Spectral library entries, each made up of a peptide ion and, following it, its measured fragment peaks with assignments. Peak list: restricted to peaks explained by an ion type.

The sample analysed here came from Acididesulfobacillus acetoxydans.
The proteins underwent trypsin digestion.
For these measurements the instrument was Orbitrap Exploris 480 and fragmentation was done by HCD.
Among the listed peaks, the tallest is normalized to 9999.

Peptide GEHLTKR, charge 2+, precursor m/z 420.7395
[102.056, 409] <Imm-E>
[110.072, 4898] <Imm-H>
[112.088, 275] <Imm-R-NH3>
[159.077, 1405] <a2>
[175.120, 3238] <y1>
[187.073, 613] <b2>
[223.157, 555] <int(HL-CO)>
[230.151, 302] <int(TK)>
[251.152, 861] <int(HL)>
[303.215, 500] <y2>
[306.121, 1447] <b3-H2O>
[318.703, 493] <y5-H2O^2>
[324.132, 3427] <b3>
[327.708, 9999] <y5^2>
[383.224, 840] <y6-H2O^2>
[387.237, 233] <y3-NH3>
[392.229, 482] <y6^2>
[404.264, 4540] <y3>
[409.222, 491] <a4>
[437.215, 674] <b4>
[499.335, 245] <y4-H2O>
[500.325, 428] <y4-NH3>
[517.348, 7232] <y4>
[538.263, 299] <b5>
[637.384, 224] <y5-NH3>
[654.409, 2581] <y5>
Estimated confidence: confident, 99%

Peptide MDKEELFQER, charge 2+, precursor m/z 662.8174
[104.053, 2960] <Imm-M>
[175.120, 2606] <y1>
[219.082, 556] <a2>
[244.130, 2186] <int(DK)>
[247.076, 735] <b2>
[304.164, 556] <y2>
[357.163, 600] <b3-H2O>
[375.174, 653] <b3>
[432.223, 1713] <y3>
[486.205, 1102] <b4-H2O>
[504.213, 2455] <b4>
[539.782, 4806] <y8^2>
[579.292, 4657] <y4>
[597.298, 2097] <y9^2>
[633.258, 882] <b5>
[653.807, 1217] <precursor-H2O^2>
[692.379, 4476] <y5>
[746.345, 615] <b6>
[803.414, 806] <y6-H2O>
[821.420, 7778] <y6>
[932.453, 1087] <y7-H2O>
[950.463, 9999] <y7>
[1078.551, 1783] <y8>
[1193.580, 1162] <y9>
Estimated confidence: confident, 99%